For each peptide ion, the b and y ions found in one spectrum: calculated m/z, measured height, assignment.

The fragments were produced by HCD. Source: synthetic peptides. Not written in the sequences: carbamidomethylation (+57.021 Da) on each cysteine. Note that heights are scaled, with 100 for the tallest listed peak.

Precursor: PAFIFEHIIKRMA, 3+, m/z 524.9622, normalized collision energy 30
169.097		37.01 <b2>
316.166		14.00 <b3>
377.197		8.00 <y3>
421.713		11.00 <b7^2>
434.763		18.01 <y7^2>
478.255		6.00 <b8^2>
499.284		9.00 <y8^2>
505.292		14.00 <y4>
572.818		28.00 <y9^2>
618.376		34.01 <y5>
629.360		29.00 <y10^2>
702.895		100.00 <y11^2>
731.460		17.00 <y6>
738.413		81.98 <y12^2>
842.420		8.00 <b7>
868.519		11.00 <y7>
1144.630		7.00 <y9>

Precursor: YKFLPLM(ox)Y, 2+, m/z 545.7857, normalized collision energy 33
182.081		79.98 <y1>
292.166		29.00 <b2>
325.189		8.00 <b5^2>
329.117		100.00 <y2>
381.731		5.00 <b6^2>
439.234		27.00 <b3>
442.201		10.00 <y3>
539.253		81.01 <y4>
552.318		38.99 <b4>
649.371		25.00 <b5>
762.455		42.99 <b6>
909.490		14.00 <b7>
927.501		6.00 <y7>

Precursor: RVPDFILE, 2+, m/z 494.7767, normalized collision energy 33
148.060		37.01 <y1>
256.177		3.00 <b2>
261.145		37.99 <y2>
468.257		42.99 <b4>
615.325		100.00 <b5>
728.409		100.00 <b6>
841.493		18.01 <b7>

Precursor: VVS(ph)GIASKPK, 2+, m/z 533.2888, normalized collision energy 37
147.113		21.00 <y1>
199.144		32.01 <b2>
244.166		93.02 <y2>
265.668		2.00 <y5^2>
322.211		2.00 <y6^2>
366.142		7.00 <b3>
372.261		22.00 <y3>
411.710		2.00 <b8^2>
423.164		3.00 <b4>
434.220		2.00 <y8^2>
459.293		32.01 <y4>
530.330		100.00 <y5>
643.414		16.00 <y6>
700.435		22.00 <y7>
822.412		7.00 <b8>
867.434		22.00 <y8>

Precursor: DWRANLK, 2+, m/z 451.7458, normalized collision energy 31
147.113		31.01 <y1>
260.197		7.00 <y2>
302.114		3.00 <b2>
322.151		4.00 <b5^2>
374.240		1.00 <y3>
394.232		100.00 <y6^2>
445.277		5.00 <y4>
458.215		5.00 <b3>
529.252		8.00 <b4>
601.378		5.00 <y5>
643.295		46.00 <b5>
756.379		21.00 <b6>

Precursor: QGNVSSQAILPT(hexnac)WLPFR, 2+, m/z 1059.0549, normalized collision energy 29
300.130		47.00 <b3>
399.199		20.00 <b4>
419.240		95.02 <y3>
701.321		13.00 <b7>
885.442		16.00 <b9>
998.527		35.01 <b10>
1119.583		100.00 <y7>
1232.667		71.00 <y8>
1345.751		36.01 <y9>
1416.789		43.99 <y10>
1544.847		15.00 <y11>
1718.911		18.01 <y13>

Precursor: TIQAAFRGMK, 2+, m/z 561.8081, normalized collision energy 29
147.113		20.00 <y1>
215.139		29.00 <b2>
335.175		2.00 <y3>
343.198		15.00 <b3>
414.235		4.00 <b4>
454.742		54.00 <y8^2>
491.276		2.00 <y4>
511.284		11.00 <y9^2>
638.344		14.00 <y5>
709.381		27.00 <y6>
780.419		66.99 <y7>
788.441		2.00 <b7>
845.463		2.00 <b8>
908.477		100.00 <y8>
976.503		10.00 <b9>

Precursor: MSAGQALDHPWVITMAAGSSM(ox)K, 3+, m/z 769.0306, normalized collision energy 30
147.113		22.00 <y1>
219.080		56.01 <b2>
294.148		13.00 <y2>
381.180		12.00 <y3>
468.212		7.00 <y4>
475.197		7.00 <b5>
525.234		40.99 <y5>
596.271		60.01 <y6>
597.772		10.00 <b11^2>
647.306		12.00 <b12^2>
667.308		64.99 <y7>
766.373		9.00 <y14^2>
798.348		33.01 <y8>
880.429		33.01 <y16^2>
899.396		81.01 <y9>
911.404		26.00 <b9>
915.948		68.02 <y17^2>
979.977		9.00 <y18^2>
1008.487		64.01 <y19^2>
1012.480		85.01 <y10>
1044.006		100.00 <y20^2>
1087.522		70.02 <y21^2>
1111.549		24.00 <y11>
1293.604		21.00 <b12>
1394.681		30.00 <y13>

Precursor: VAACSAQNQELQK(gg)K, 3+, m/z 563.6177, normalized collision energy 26
147.113		6.00 <y1>
171.113		39.99 <b2>
242.150		10.00 <b3>
315.700		2.00 <y4^2>
389.251		9.00 <y2>
402.181		8.00 <b4>
501.272		5.00 <y7^2>
517.309		17.00 <y3>
560.250		6.00 <b6>
565.302		2.00 <y8^2>
600.820		8.00 <y9^2>
630.393		28.00 <y4>
644.336		21.00 <y10^2>
688.308		8.00 <b7>
724.352		36.01 <y11^2>
759.436		24.00 <y5>
759.870		100.00 <y12^2>
795.389		50.00 <y13^2>
802.351		3.00 <b8>
887.495		7.00 <y6>
1001.537		13.00 <y7>
1059.452		5.00 <b10>
1129.596		4.00 <y8>
1200.633		2.00 <y9>

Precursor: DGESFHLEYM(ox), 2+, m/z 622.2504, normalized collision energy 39
166.053		100.00 <y1>
173.056		22.00 <b2>
302.098		10.00 <b3>
329.117		30.00 <y2>
389.130		3.00 <b4>
536.199		2.00 <b5>
571.243		2.00 <y4>
673.258		21.00 <b6>
708.302		4.00 <y5>
786.342		11.00 <b7>
855.371		2.00 <y6>
915.384		11.00 <b8>
942.403		2.00 <y7>

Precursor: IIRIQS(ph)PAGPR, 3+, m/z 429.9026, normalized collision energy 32
175.119		100.00 <y1>
227.175		25.00 <b2>
249.145		23.00 <y5^2>
272.172		25.00 <y2>
329.193		72.02 <y3>
383.277		25.00 <b3>
400.230		87.99 <y4>
496.361		15.00 <b4>
497.283		48.00 <y5>
531.266		14.00 <y9^2>
587.808		18.01 <y10^2>
624.419		21.00 <b5>

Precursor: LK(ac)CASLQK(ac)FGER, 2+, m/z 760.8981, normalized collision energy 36
175.119		18.01 <y1>
284.197		39.99 <b2>
304.162		2.00 <y2>
361.183		15.00 <y3>
444.228		11.00 <b3>
508.251		16.00 <y4>
678.357		16.00 <y5>
806.416		18.99 <y6>
919.500		17.00 <y7>
1006.532		42.99 <y8>
1077.569		46.00 <y9>
1237.599		100.00 <y10>
1407.705		2.00 <y11>